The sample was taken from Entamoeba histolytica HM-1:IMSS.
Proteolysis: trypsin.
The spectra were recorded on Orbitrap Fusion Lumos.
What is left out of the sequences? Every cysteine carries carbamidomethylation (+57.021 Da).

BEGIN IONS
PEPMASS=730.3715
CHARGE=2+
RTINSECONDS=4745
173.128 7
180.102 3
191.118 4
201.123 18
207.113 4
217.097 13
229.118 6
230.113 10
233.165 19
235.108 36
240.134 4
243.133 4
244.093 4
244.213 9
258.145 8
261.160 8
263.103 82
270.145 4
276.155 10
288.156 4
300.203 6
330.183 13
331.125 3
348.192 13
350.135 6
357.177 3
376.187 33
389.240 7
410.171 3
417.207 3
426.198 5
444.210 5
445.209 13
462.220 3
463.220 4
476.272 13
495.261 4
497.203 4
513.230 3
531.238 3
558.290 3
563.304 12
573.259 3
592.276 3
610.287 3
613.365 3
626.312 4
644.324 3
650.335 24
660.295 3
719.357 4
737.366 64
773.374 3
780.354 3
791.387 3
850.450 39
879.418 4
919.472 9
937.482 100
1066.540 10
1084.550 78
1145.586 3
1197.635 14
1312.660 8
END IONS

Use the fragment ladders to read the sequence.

For precursor m/z 730.3715 and charge 2+: neutral mass 1458.728 Da.

From a start of water plus a proton (19.018), the y ions read from the C-terminal end:
y2 276.155: +257.137 = a gap that could be E + K, or R + T
y3 389.240: +113.085 = L/I
y4 476.272: +87.032 = S
y5 563.304: +87.032 = S
y6 650.335: +87.031 = S
y7 737.366: +87.031 = S
y8 850.450: +113.084 = L/I
y9 937.482: +87.032 = S
y10 1084.550: +147.068 = F
y11 1197.635: +113.085 = L/I
y12 1312.660: +115.025 = D
Taking the last y ion from MH+ leaves 147.08 = F

With a proton (1.007) as the starting point, the b ladder from the N-terminus reads:
b2 263.103: +262.096 = a gap that could be D + F, or M + M
b3 376.187: +113.084 = L/I
b5 610.287: +234.100 = a gap that could be A + Y, or F + S, or H + P

The steps fix FDLFSLSSSSL[257.137], where a mass stands for residues that they leave open. L = Leu or Ile.

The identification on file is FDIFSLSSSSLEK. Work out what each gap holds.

- EK: calculated 257.138, observed 257.137
Peptide mass: 1458.724 Da (calculated).

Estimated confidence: high, 99%
What each peak is: internal SL-CO = 173.128; internal SL = 201.123; internal DI = 229.118; internal IF-CO = 233.165; a2 = 235.108; internal LE = 243.133; y2-H2O = 258.145; internal IF = 261.160; b2 = 263.103; internal SLS-H2O = 270.145; y2 = 276.155; internal SLS = 288.156; a3 = 348.192; b3 = 376.187; y3 = 389.240; internal DIFS = 463.220; y4 = 476.272; y5 = 563.304; b5-H2O = 592.276; b5 = 610.287; y6 = 650.335; y7-H2O = 719.357; y7 = 737.366; y8 = 850.450; b8-H2O = 879.418; y9-H2O = 919.472; y9 = 937.482; y10-H2O = 1066.540; y10 = 1084.550; y11 = 1197.635; y12 = 1312.660